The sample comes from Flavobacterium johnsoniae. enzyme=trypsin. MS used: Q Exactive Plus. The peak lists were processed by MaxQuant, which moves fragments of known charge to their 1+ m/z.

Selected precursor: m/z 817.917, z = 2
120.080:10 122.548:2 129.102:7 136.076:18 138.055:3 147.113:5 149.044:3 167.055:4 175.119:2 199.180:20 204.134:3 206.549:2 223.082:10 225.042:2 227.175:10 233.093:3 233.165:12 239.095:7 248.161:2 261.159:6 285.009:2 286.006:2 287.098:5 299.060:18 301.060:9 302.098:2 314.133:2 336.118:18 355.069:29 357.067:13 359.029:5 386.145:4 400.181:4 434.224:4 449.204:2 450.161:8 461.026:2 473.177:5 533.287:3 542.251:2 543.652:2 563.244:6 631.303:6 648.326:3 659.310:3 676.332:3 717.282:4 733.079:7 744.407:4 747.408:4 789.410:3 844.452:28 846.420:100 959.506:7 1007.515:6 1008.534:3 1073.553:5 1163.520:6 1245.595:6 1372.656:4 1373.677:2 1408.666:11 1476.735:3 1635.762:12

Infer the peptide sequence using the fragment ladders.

The precursor sits at m/z 817.917 with charge 2+, so the neutral mass is 1633.819 Da.

y ladder as read from the C-terminus, with water plus a proton (19.018) as the base:
y1 147.113: +128.095 = K
y ion 434.224: +287.111 = a gap that may be T + W (this step gives no order)
y ion 533.287: +99.063 = V
y ion 648.326: +115.039 = D
y ion 846.420: +198.094 = a gap that may be P + T (this step gives no order)
y ion 959.506: +113.086 = L/I
y ion 1073.553: +114.047 = N
y ion 1245.595: +172.042 = D(+57.02)
y ion 1408.666: +163.071 = Y
From the final y ion to the whole peptide (MH+): 226.16 = tentatively L/I + L/I

From the N-terminus, the b series, with one proton (1.007) as its origin:
b2 227.175: +226.168 = tentatively L/I + L/I
b ion 676.332: +449.157 = a gap of unknown composition
b ion 789.410: +113.078 = L/I

Combined: [226.168 Da]YD[Carbamidomethyl]NL[198.094 Da]DV[287.111 Da]K. These steps give only the mass of each gap. Mass does not tell L from I, so L stands for either.

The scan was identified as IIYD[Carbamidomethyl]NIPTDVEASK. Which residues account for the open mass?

226.168 = II (calculated 226.168)
198.094 = PT (calculated 198.100)
287.111 = EAS (calculated 287.112)
Total: 1633.820 Da calculated, 1633.819 Da from the precursor.

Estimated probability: 0.90
Labelled peaks: 846.420 = y8, 199.180 = a2, 136.076 = imm Y, 336.118 = internal YD[Carbamidomethyl], 1408.666 = y12, 227.175 = b2, 450.161 = internal YD[Carbamidomethyl]N, 129.102 = y1-H2O, 959.506 = y9, 563.244 = internal IYD[Carbamidomethyl]N, 1245.595 = y11, 631.303 = y6-NH3, 147.113 = y1, 1073.553 = y10, 287.098 = internal D[Carbamidomethyl]N, 434.224 = y4, 400.181 = internal D[Carbamidomethyl]NI, 676.332 = b5, 659.310 = b5-NH3, 533.287 = y5, 789.410 = b6, 648.326 = y6, 449.204 = internal IYD[Carbamidomethyl], 314.133 = internal PTD